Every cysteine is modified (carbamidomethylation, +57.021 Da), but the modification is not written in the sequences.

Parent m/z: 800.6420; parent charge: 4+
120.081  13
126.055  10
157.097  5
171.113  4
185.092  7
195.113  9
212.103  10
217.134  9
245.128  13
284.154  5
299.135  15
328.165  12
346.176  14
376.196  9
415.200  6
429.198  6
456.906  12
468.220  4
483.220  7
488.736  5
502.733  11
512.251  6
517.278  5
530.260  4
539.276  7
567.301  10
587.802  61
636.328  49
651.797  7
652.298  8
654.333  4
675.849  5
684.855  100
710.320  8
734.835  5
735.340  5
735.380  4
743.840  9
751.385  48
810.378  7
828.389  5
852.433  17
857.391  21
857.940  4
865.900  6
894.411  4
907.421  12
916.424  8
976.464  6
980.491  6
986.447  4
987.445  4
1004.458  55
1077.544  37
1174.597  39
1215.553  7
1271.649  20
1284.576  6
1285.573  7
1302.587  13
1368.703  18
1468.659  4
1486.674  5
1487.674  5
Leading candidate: KSDHGNAFFPNSPSPFTPPPPQTPSPHGTR [confident]
Modifications: none | Formula: C144H207N41O43 | Explained intensity: 94% | Backbone bonds with an ion: 17 of 29 | Protein match: Son of sevenless homolog 1 (SOS1, Q07889) | Protein positions: 1241-1270
Fragment matches:
120.081  13 "immonium F"
126.055  10 "none"
157.097  5 "int SP-CO"
171.113  4 "none"
185.092  7 "int SP"
195.113  9 "int PP"
212.103  10 "int PN"
217.134  9 "int FP-CO"
245.128  13 "int FP"
284.154  5 "y5 2+"
299.135  15 "int PNS"
328.165  12 "int PFT-H2O"
346.176  14 "int PFT"
376.196  9 "y7 2+"
415.200  6 "none"
429.198  6 "b8 2+"
456.906  12 "y13 3+"
468.220  4 "b4"
483.220  7 "int PNSPS"
488.736  5 "none"
502.733  11 "b9 2+"
512.251  6 "none"
517.278  5 "int PPPPQ"
530.260  4 "int PSPFT"
539.276  7 "y10 2+"
567.301  10 "y5"
587.802  61 "y11 2+"
636.328  49 "y12 2+"
651.797  7 "b12 2+"
652.298  8 "b12 2+ 13C"
654.333  4 "y6"
675.849  5 "y13-H2O 2+"
684.855  100 "y13 2+"
710.320  8 "b7"
734.835  5 "b14-H2O 2+"
735.340  5 "b14-H2O 2+ 13C"
735.380  4 "y14 2+"
743.840  9 "b14 2+"
751.385  48 "y7"
810.378  7 "none"
828.389  5 "none"
852.433  17 "y8"
857.391  21 "b8"
857.940  4 "none"
865.900  6 "b16 2+"
894.411  4 "none"
907.421  12 "b17-H2O 2+"
916.424  8 "b17 2+"
976.464  6 "a9"
980.491  6 "y9"
986.447  4 "b9-H2O"
987.445  4 "b9-H2O 13C"
1004.458  55 "b9"
1077.544  37 "y10"
1174.597  39 "y11"
1215.553  7 "b11"
1271.649  20 "y12"
1284.576  6 "b12-H2O"
1285.573  7 "b12-H2O 13C"
1302.587  13 "b12"
1368.703  18 "y13"
1468.659  4 "b14-H2O"
1486.674  5 "b14"
1487.674  5 "b14 13C"

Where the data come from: The sample was prepared from Homo sapiens. Enzyme used for proteolysis: trypsin. Spectra were acquired by HCD fragmentation.